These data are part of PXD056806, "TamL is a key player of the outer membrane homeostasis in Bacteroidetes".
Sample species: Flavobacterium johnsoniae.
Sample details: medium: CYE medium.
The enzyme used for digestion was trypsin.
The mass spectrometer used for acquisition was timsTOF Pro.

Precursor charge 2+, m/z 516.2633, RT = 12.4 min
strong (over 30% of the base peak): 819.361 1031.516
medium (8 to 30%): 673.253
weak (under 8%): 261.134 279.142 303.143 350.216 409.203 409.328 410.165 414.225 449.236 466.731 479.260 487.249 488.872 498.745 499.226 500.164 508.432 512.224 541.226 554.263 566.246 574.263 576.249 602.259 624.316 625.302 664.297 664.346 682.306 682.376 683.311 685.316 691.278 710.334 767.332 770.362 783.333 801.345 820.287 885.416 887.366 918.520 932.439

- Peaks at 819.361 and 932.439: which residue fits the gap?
  A residue mass of 113.084, that of leucine or isoleucine (L/I), matches the observed gap of 113.078.

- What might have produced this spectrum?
  VIHEGSFDK [99%]

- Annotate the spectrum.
  * 819.361 = y7
* 1031.516 = parent
* 885.416 = b8
* 350.216 = b3
* 479.260 = b4
* 466.731 = y8²⁺
* 682.306 = y6
* 932.439 = y8
* 801.345 = y7-H2O
* 664.297 = y6-H2O
* 409.203 = y3

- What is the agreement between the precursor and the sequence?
  The calculated m/z comes out at 516.2615, for an error of +3.6 ppm.

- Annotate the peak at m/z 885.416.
  It is b8 at m/z 885.416: the first 8 residues (VIHEGSFD), charge 1+.

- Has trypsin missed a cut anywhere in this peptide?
  No site was missed.

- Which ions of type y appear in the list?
  y3, y6, y7 and y8.